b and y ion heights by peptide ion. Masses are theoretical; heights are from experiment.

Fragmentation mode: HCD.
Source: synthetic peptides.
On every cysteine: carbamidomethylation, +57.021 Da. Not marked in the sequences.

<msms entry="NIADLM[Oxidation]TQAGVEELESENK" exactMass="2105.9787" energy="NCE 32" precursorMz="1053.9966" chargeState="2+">
<mz>147.11 228.13 261.16 299.17 390.20 414.20 477.23 527.28 606.27 674.32 719.36 775.37 848.40 940.43 977.44 1076.51 1133.53 1204.57 1332.63 1433.68 1580.71 1693.79</mz>
<rel_int>121 1000 341 293 95 590 727 232 482 119 307 66 261 81 458 139 864 791 209 442 88 83</rel_int>
<label>"y1" "b2" "y2" "b3" "y3" "b4" "y4" "b5" "y5" "b6" "y6" "b7" "y7" "y17^2" "y8" "y9" "y10" "y11" "y12" "y13" "y14" "y15"</label>
</msms>

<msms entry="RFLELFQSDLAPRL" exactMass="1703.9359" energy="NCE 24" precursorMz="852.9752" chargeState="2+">
<mz>385.26 456.29 546.30 569.38 787.43 806.46 899.49 1136.57 1159.65 1249.66 1320.69 1548.84</mz>
<rel_int>60 50 99 1000 174 28 27 718 101 41 131 49</rel_int>
<label>"y3" "y4" "b4" "y5" "b13^2" "b6" "y8" "b9" "y10" "b10" "b11" "y13"</label>
</msms>

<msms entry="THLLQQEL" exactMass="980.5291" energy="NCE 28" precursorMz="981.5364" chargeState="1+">
<mz>239.11 352.20 389.20 465.28 517.26 593.34 630.35 721.40 743.43 850.44 880.49</mz>
<rel_int>485 1000 138 507 117 608 115 457 136 587 92</rel_int>
<label>"b2" "b3" "y3" "b4" "y4" "b5" "y5" "b6" "y6" "b7" "y7"</label>
</msms>

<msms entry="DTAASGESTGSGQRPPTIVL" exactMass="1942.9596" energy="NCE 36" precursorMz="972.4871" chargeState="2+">
<mz>217.08 231.17 288.12 359.16 446.19 503.21 542.35 632.25 639.41 719.28 795.51 923.57 980.59 1067.62 1124.64 1225.69 1305.57 1312.72 1441.76 1498.79 1585.82</mz>
<rel_int>424 166 716 497 196 104 66 159 1000 46 416 111 486 377 863 458 247 653 93 193 117</rel_int>
<label>"b2" "y2" "b3" "b4" "b5" "b6" "y5" "b7" "y6" "b8" "y7" "y8" "y9" "y10" "y11" "y12" "b14" "y13" "y14" "y15" "y16"</label>
</msms>

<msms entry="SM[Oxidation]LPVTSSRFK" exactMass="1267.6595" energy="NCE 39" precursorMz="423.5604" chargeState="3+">
<mz>147.11 235.07 294.18 312.68 348.16 363.20 445.21 450.28 461.26 537.31 624.35 725.39 824.46 921.52</mz>
<rel_int>153 477 165 21 138 52 31 21 71 153 472 1000 438 160</rel_int>
<label>"y1" "b2" "y2" "y5^2" "b3" "y6^2" "b4" "y3" "y8^2" "y4" "y5" "y6" "y7" "y8"</label>
</msms>

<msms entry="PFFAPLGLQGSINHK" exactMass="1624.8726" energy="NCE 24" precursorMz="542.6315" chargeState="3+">
<mz>147.11 245.13 392.21 448.75 463.23 477.26 511.30 560.29 582.33 598.33 617.85 655.35 673.37 691.38 730.39 764.92 783.41 843.48 953.52</mz>
<rel_int>137 546 375 205 337 100 95 110 962 157 312 771 190 1000 704 350 350 211 168</rel_int>
<label>"y1" "b2" "y7^2" "y8^2" "b4" "y9^2" "y4" "b5" "y11^2" "y5" "y12^2" "y6" "b6" "y13^2" "b7" "y14^2" "y7" "b8" "y9"</label>
</msms>

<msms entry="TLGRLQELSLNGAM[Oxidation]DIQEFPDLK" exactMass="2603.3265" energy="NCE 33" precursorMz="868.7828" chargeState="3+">
<mz>147.11 215.14 260.20 375.22 399.73 428.26 472.28 499.79 541.35 619.34 669.40 748.39 798.45 876.45 911.53 989.53 998.56 1104.56 1111.65 1251.59 1379.65</mz>
<rel_int>159 192 462 87 51 67 1000 46 84 394 172 233 408 261 399 142 369 207 370 65 54</rel_int>
<label>"y1" "b2" "y2" "y3" "b7^2" "b4" "y4" "b9^2" "b5" "y5" "b6" "y6" "b7" "y7" "b8" "y8" "b9" "y9" "b10" "y10" "y12"</label>
</msms>

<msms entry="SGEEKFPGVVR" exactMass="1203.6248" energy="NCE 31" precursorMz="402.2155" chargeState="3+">
<mz>145.06 175.12 264.17 274.10 274.19 337.70 373.26 401.75 403.15 430.28 527.33 531.24 559.30 674.40 678.31 802.49 931.54</mz>
<rel_int>149 197 199 52 102 9 91 8 45 438 1000 8 40 325 71 72 22</rel_int>
<label>"b2" "y1" "y5^2" "b3" "y2" "y6^2" "y3" "y7^2" "b4" "y4" "y5" "b5" "y10^2" "y6" "b6" "y7" "y8"</label>
</msms>

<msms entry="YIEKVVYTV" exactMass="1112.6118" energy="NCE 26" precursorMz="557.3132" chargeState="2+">
<mz>118.09 219.13 277.15 366.72 382.20 406.20 448.25 475.78 481.27 498.77 534.29 580.33 633.36 708.43 732.43 837.47 895.49 950.56 996.54</mz>
<rel_int>446 946 468 10 166 76 67 95 27 154 89 14 232 112 603 1000 758 153 435</rel_int>
<label>"y1" "y2" "b2" "b6^2" "y3" "b3" "b7^2" "y8^2" "y4" "b8^2" "b4" "y5" "b5" "y6" "b6" "y7" "b7" "y8" "b8"</label>
</msms>

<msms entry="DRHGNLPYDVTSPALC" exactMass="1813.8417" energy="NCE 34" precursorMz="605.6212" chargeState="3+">
<mz>179.05 272.14 290.63 292.13 347.17 363.17 395.70 409.19 460.22 466.22 477.23 534.75 547.25 580.26 584.28 634.80 648.30 678.32 693.34 726.85 762.37 790.40 818.91 953.46 1068.49 1167.55 1268.60 1355.63 1523.72</mz>
<rel_int>1000 23 16 188 29 4 26 18 36 9 34 464 3 47 149 53 4 81 200 27 55 6 4 31 110 50 28 29 10</rel_int>
<label>"y1" "b2" "b5^2" "y2" "b6^2" "y3" "b7^2" "b3" "y4" "b4" "b8^2" "b9^2" "y5" "b5" "b10^2" "b11^2" "y6" "b12^2" "b6" "b13^2" "b14^2" "b7" "b15^2" "b8" "b9" "b10" "b11" "b12" "b14"</label>
</msms>